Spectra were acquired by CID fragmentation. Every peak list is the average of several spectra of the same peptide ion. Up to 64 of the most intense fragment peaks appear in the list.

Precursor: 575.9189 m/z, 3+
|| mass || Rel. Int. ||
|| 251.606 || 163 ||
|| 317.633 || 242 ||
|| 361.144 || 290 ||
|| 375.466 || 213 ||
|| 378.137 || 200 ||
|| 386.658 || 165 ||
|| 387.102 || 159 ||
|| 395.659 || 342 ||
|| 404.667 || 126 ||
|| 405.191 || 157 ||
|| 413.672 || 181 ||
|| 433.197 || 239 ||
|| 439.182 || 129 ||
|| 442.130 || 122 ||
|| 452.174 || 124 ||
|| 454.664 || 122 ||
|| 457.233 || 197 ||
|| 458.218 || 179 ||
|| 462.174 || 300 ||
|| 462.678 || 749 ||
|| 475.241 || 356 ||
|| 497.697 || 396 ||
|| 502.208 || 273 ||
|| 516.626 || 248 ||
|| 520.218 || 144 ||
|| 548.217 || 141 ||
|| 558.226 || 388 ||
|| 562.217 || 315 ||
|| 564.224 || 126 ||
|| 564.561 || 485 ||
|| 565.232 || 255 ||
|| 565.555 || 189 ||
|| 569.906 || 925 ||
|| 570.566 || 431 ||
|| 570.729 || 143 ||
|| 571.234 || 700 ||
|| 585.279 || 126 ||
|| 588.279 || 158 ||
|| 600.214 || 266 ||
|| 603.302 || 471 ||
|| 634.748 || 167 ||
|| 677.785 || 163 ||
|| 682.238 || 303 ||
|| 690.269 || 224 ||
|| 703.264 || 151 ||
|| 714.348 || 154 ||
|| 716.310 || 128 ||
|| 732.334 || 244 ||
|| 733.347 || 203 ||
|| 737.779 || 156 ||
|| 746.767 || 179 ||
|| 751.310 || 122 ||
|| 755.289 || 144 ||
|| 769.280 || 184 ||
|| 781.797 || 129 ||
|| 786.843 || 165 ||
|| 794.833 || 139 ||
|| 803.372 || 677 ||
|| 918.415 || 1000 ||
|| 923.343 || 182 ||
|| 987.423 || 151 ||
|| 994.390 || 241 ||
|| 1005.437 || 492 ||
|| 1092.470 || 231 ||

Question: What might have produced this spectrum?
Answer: HASHSNSSDAEQQEAK
Reliability: 0.99

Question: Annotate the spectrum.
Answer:
251.606	b5-H2O++
317.633	b6++
361.144	b7++
395.659	b8-H2O++
404.667	b8++
405.191	a4+
433.197	b4+
457.233	y4-H2O+
458.218	y4-NH3+
462.174	b9++
475.241	y4+
497.697	b10++
502.208	b5-H2O+
520.218	b5+
562.217	b11++
569.906	parent-H2O+++
585.279	y5-H2O+
603.302	y5+
690.269	b13++
703.264	b7-H2O+
714.348	y6-H2O+
732.334	y6+
733.347	y6+ M+1
781.797	b15-NH3++
794.833	y15++
803.372	y7+
918.415	y8+
923.343	b9+
987.423	y9-H2O+
994.390	b10+
1005.437	y9+
1092.470	y10+

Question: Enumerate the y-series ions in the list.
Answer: y4, y5, y6, y7, y8, y9, y10 and y15.

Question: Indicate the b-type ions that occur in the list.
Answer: b4, b5, b6, b7, b8, b9, b10, b11 and b13.

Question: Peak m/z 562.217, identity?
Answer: m/z 562.217 is identified as b11++, representing the first 11 residues (HASHSNSSDAE), charge 2+.